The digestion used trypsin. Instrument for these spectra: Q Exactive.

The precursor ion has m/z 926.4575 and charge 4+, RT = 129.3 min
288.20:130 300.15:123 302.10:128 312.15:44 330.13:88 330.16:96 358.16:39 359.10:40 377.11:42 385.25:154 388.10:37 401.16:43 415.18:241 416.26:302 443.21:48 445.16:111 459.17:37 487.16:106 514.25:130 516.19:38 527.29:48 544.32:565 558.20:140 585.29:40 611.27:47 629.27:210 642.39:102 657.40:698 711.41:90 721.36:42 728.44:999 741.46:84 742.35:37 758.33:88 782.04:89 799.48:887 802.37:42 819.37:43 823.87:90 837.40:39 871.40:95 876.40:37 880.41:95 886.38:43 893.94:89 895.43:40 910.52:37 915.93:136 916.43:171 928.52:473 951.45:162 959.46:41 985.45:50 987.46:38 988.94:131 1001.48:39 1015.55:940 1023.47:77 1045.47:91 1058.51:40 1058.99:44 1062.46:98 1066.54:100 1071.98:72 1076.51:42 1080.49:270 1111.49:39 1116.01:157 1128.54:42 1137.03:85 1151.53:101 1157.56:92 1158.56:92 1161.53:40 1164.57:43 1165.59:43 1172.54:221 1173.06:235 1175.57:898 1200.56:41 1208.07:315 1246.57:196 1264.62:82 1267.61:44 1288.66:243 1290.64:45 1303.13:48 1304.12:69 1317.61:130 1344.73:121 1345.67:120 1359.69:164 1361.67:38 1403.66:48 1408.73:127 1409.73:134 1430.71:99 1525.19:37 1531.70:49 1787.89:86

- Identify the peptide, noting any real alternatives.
  LADDVDLEQVASETHGHVGADLAALC(+57.02)SEAALQQIR [confident]

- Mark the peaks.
  y2: 288.20
b3: 300.15
int(ADD): 302.10
int(DDV): 330.13
int(DLE): 358.16
int(C(+57.02)SE-H2O): 359.10
int(C(+57.02)SE): 377.11
int(ADDV): 401.16
b4: 415.18
y3: 416.26
int(DVDL): 443.21
int(DDVD): 445.16
b5: 514.25
y4-NH3: 527.29
y4: 544.32
b6-H2O: 611.27
b6: 629.27
y5: 657.40
y6-NH3: 711.41
y6: 728.44
b7: 742.35
b23³⁺: 782.04
y7: 799.48
b8: 871.40
y8: 928.52
b19²⁺: 987.46
y9: 1015.55
b21-NH3²⁺: 1071.98
b21²⁺: 1080.49
b22²⁺: 1137.03
y10-H2O: 1157.56
y10-NH3: 1158.56
b23²⁺: 1172.54
y10: 1175.57
b24²⁺: 1208.07
b25²⁺: 1264.62
y24²⁺: 1267.61
y11: 1288.66
y25²⁺: 1303.13
y12: 1359.69